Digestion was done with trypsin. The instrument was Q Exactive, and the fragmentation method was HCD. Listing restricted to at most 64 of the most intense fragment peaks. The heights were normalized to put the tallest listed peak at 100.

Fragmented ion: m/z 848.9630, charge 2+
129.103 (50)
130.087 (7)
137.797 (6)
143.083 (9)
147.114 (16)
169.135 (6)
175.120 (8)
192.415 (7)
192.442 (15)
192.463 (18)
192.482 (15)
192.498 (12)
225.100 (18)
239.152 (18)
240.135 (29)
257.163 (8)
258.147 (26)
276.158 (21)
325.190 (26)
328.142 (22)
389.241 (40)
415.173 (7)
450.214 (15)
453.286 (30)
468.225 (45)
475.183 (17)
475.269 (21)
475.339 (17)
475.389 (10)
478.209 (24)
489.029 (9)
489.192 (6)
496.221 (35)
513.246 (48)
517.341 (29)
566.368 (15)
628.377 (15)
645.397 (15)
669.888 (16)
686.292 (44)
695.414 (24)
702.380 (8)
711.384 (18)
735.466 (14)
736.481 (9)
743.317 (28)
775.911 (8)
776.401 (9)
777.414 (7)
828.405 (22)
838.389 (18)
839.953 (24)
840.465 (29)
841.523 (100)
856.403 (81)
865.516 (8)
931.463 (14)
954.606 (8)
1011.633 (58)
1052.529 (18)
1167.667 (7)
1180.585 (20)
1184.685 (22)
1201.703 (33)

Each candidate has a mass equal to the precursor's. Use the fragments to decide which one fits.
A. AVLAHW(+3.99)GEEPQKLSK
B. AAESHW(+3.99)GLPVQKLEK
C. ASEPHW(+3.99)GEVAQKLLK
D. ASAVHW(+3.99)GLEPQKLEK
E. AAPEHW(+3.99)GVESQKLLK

Answer: B
Per candidate, the matched b and y ions number 2 for A, 19 for B, 2 for C, 9 for D and 4 for E.

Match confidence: probable
Ions assigned:
m/z 147.114: y1 +K
m/z 276.158: y2 +E
m/z 389.241: y3 +L
m/z 517.341: y4 +K
m/z 645.397: y5 +Q
m/z 841.523: y7 +PV
m/z 954.606: y8 +L
m/z 1011.633: y9 +G
m/z 1201.703: y10 +W(+3.99)
m/z 669.888: y11(2+) +H
m/z 143.083: b2 +AA
m/z 496.221: b5 +ESH
m/z 686.292: b6 +W(+3.99)
m/z 743.317: b7 +G
m/z 856.403: b8 +L
m/z 1052.529: b10 +PV
m/z 1180.585: b11 +Q
m/z 711.384: b13(2+) +KL
m/z 775.911: b14(2+) +E
m/z 129.103: y1-18
m/z 130.087: y1-17
m/z 258.147: y2-18
m/z 628.377: y5-17
m/z 1184.685: y10-17
m/z 478.209: b5-18
m/z 838.389: b8-18
m/z 468.225: b9-18(2+)
m/z 702.380: b13-18(2+)
m/z 828.405: a8
m/z 839.953: precursor-18(2+)
m/z 225.100: int SH
m/z 257.163: int QK
m/z 325.190: int PVQ
m/z 328.142: int HW(+3.99)
m/z 415.173: int SHW(+3.99)
m/z 453.286: int PVQK
m/z 566.368: int PVQKL
m/z 695.414: int PVQKLE